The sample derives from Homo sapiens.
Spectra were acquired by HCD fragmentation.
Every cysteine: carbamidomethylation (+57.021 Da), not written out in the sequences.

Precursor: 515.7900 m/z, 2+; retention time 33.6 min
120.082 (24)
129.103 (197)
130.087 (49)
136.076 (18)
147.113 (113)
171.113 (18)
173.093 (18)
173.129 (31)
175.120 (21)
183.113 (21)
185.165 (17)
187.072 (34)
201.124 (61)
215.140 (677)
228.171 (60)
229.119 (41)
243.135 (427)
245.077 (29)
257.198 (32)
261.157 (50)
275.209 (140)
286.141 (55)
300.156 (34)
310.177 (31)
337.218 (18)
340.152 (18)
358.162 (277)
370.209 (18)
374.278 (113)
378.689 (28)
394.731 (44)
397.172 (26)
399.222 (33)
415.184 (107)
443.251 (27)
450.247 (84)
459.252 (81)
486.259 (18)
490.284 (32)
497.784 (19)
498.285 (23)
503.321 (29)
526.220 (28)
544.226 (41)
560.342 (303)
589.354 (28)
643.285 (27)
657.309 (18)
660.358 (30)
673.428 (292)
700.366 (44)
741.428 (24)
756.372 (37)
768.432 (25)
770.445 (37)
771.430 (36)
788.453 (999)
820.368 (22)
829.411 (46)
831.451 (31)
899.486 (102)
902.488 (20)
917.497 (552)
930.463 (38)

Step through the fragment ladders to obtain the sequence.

The precursor has m/z 515.7900 and charge 2+, which gives a neutral mass of 1029.565 Da.

y series | from C-terminus | start H2O + H+ (19.018):
y1 147.113: +128.095 = K
y2 275.209: +128.096 = K
y3 374.278: +99.069 = V
y4 503.321: +129.043 = E
y5 560.342: +57.021 = G
y6 673.428: +113.086 = L/I
y7 788.453: +115.025 = D
y8 917.497: +129.044 = E
Step from the final y ion to the whole peptide (MH+): 113.08 = L/I

b ladder from the N-terminus, baseline proton = 1.007:
b2 243.135: +242.128 = tentatively E + L/I, or K + N, order unknown
b3 358.162: +115.027 = D
b(n) 657.309: +299.147 = tentatively L/I + W, order unknown
Mass difference, last b ion to MH+ minus H2O: 355.25 = a gap, not read here

Matched to IEDLGEVKK, 1029.571 Da calc. Caveat: nothing in these steps tells L from I.

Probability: 0.90
Identified fragments: 129.103 (y1-H2O); 130.087 (y1-NH3); 147.113 (y1); 171.113 (internal-LG); 187.072 (internal-GE); 201.124 (internal-DL-CO); 215.140 (a2); 228.171 (internal-VK); 229.119 (internal-DL); 243.135 (b2); 245.077 (internal-ED); 257.198 (y2-H2O); 275.209 (y2); 286.141 (internal-DLG); 300.156 (internal-LGE); 337.218 (y6^2); 340.152 (b3-H2O); 358.162 (b3); 374.278 (y3); 394.731 (y7^2); 415.184 (internal-EDLG); 450.247 (y8-H2O^2); 459.252 (y8^2); 503.321 (y4); 560.342 (y5); 657.309 (b6); 673.428 (y6); 770.445 (y7-H2O); 771.430 (y7-NH3); 788.453 (y7); 899.486 (y8-H2O); 917.497 (y8)